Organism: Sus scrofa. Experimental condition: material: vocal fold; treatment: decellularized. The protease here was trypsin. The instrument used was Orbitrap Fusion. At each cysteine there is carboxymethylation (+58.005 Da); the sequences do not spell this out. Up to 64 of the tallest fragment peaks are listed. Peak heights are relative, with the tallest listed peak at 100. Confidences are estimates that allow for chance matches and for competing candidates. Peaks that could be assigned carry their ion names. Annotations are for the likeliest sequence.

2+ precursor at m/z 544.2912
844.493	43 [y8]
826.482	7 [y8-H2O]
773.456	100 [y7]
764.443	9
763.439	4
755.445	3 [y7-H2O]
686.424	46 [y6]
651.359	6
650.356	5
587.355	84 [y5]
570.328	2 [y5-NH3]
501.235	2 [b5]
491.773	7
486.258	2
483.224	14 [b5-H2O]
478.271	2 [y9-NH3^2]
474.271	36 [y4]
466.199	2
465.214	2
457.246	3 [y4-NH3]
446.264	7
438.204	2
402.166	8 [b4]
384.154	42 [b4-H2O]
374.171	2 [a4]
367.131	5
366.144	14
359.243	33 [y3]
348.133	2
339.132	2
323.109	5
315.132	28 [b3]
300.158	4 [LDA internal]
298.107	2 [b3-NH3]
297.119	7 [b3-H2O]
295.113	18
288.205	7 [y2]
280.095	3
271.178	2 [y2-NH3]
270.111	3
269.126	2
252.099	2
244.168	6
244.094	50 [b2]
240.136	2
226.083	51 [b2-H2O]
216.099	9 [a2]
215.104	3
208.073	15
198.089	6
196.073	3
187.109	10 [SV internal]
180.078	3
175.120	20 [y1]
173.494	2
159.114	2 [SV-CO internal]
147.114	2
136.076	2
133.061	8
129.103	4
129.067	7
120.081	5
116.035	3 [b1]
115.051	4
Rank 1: (fo)-SQASVLDAIR
ID confidence: favoured
Close rivals: S(fo)QASVLDAIR (outside chance)